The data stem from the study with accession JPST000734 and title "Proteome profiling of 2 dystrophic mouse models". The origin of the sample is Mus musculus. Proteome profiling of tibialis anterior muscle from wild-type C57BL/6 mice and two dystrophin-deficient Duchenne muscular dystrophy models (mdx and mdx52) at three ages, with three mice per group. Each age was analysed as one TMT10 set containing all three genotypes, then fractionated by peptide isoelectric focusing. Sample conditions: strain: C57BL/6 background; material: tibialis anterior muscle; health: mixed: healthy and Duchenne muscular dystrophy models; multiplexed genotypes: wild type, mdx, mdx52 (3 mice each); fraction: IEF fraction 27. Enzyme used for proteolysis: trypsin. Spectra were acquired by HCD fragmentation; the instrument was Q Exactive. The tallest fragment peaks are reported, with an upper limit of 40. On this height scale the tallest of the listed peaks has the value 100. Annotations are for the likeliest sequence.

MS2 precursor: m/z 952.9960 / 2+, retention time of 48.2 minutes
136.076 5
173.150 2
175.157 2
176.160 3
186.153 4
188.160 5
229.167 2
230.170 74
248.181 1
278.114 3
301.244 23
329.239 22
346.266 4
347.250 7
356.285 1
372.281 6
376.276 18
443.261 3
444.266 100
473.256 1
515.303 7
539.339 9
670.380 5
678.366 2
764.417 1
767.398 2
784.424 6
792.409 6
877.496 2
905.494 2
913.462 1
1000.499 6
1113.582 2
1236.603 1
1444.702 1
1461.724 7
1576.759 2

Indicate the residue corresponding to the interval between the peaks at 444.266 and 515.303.
Difference 71.037, in line with alanine (A) (residue mass 71.037).

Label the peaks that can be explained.
376.276: y1 +K(tmt) | 539.339: y2 +Y | 670.380: y3 +M | 784.424: y4 +N | 913.462: y5 +E | 1000.499: y6 +S | 1113.582: y7 +I | 1461.724: y10 +AYN | 1576.759: y11 +N(deam) | 329.239: b1 +(tmt)-V | 444.266: b2 +N(deam) | 515.303: b3 +A | 678.366: b4 +Y | 792.409: b5 +N | 905.494: b6 +I | 767.398: y4-NH3 | 1444.702: y10-NH3 | 301.244: a1 | 764.417: a5 | 877.496: a6 | 278.114: int(YN) | 136.076: imm. Y | 230.170: intact tag

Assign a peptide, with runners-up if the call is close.
1. (tmt)-VN(deam)AYNISENMYK(tmt), probability 0.99

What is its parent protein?
Nebulin (Neb, A0A571BF58), residues 1037 to 1048.

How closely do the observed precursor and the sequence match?
Computed m/z 952.9950, giving +1.0 ppm error.

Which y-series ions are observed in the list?
y1, y2, y3, y4, y5, y6, y7, y10 and y11.